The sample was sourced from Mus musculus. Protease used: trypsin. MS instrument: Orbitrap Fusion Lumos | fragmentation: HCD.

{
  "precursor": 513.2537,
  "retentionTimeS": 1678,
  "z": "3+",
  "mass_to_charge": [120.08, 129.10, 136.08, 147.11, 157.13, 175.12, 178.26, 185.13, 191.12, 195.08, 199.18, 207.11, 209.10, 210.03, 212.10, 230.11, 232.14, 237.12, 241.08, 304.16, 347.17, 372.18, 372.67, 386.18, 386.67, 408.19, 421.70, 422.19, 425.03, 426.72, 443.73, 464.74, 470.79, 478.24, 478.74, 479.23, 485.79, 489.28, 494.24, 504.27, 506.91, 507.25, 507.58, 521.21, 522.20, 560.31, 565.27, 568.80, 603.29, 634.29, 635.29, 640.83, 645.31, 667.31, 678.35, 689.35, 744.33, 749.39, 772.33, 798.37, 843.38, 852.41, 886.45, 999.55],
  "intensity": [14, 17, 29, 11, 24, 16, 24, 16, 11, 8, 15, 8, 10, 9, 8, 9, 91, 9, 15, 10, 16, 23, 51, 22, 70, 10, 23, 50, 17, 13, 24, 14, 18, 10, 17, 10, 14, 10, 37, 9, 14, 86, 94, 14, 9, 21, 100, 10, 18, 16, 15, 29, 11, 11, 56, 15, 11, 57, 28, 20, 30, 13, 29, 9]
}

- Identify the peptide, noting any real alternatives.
  1. QEGSHLHALAFDGR	almost certain, 99%

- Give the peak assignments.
  imm(F) at 120.08, int AL-CO at 157.13, y1+ at 175.12, int AL at 185.13, int HA at 209.10, a2+ at 230.11, y2+ at 232.14, b2-NH3+ at 241.08, y3+ at 347.17, b7-H2O++ at 386.18, b7-NH3++ at 386.67, b8-H2O++ at 421.70, b8-NH3++ at 422.19, y8++ at 443.73, b9-H2O++ at 478.24, b9-NH3++ at 478.74, y4+ at 494.24, p-H2O+++ at 507.25, p-NH3+++ at 507.58, b5-H2O+ at 521.21, b5-NH3+ at 522.20, y5+ at 565.27, y10++ at 568.80, b6-H2O+ at 634.29, b6-NH3+ at 635.29, y12++ at 640.83, y6+ at 678.35, y7+ at 749.39, b7-NH3+ at 772.33, b8-NH3+ at 843.38, y8+ at 886.45

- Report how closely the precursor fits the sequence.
  The calculated m/z equals 513.2551; accordingly, the error equals -2.6 ppm.

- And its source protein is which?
  Solute carrier family 12 member 3 (Slc12a3, P59158), residues 93 to 106.

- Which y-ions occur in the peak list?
  y1, y2, y3, y4, y5, y6, y7, y8, y10 and y12.

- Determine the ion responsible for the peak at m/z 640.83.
  The m/z 640.83 peak is y12++, meaning the last 12 residues (GSHLHALAFDGR), charge 2+.